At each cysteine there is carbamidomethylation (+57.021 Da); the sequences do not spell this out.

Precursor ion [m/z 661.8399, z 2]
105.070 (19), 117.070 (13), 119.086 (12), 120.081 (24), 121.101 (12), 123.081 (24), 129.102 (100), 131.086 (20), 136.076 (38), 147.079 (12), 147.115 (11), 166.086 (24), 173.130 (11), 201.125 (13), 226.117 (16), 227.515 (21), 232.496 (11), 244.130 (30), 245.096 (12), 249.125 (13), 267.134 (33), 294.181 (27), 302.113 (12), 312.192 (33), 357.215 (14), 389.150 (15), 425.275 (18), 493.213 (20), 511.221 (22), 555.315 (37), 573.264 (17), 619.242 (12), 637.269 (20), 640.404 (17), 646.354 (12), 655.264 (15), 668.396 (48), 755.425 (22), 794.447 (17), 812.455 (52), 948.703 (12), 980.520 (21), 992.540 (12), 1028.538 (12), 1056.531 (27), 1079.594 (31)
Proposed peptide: KDPTLISGPM(ox)TF
Match confidence: 95%
Formula: C59H95N13O19S | Calculated mass: 1321.6588 Da | Precursor error: +4.9 ppm | Intensity explained: 56% | Protein match: Mitochondrial pyruvate carrier 1 (MPC1, P53157) | Location: 50-61 | Species: Saccharomyces cerevisiae | Neutral mass: 1321.665 Da | Termini: one end was not made by the enzyme | Residues the ladder does not order: K1-D2, P3-L5, P9-M10
Assigned peaks: 120.081 -> imm(F), 166.086 -> y1+, 226.117 -> b2-H2O+, 244.130 -> b2+, 245.096 -> PM(ox) internal, 249.125 -> y2-H2O+, 267.134 -> y2+, 294.181 -> PTL-H2O internal, 312.192 -> PTL internal, 389.150 -> SGPM(ox) internal, 425.275 -> PTLI internal, 493.213 -> y4-H2O+, 511.221 -> y4+, 555.315 -> b5+, 637.269 -> y6-H2O+, 640.404 -> a6+, 655.264 -> y6+, 668.396 -> b6+, 755.425 -> b7+, 794.447 -> b8-H2O+, 812.455 -> b8+, 992.540 -> b10-CH4SO+, 1028.538 -> a10+, 1056.531 -> b10+

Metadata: This one is from Saccharomyces cerevisiae. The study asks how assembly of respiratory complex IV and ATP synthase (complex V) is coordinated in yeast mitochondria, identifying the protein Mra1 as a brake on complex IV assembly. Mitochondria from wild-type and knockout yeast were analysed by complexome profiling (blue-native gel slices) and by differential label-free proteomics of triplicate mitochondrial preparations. Sample details: material: mitochondria. The protease here was trypsin. Mass spectrometer: Orbitrap Exploris 480.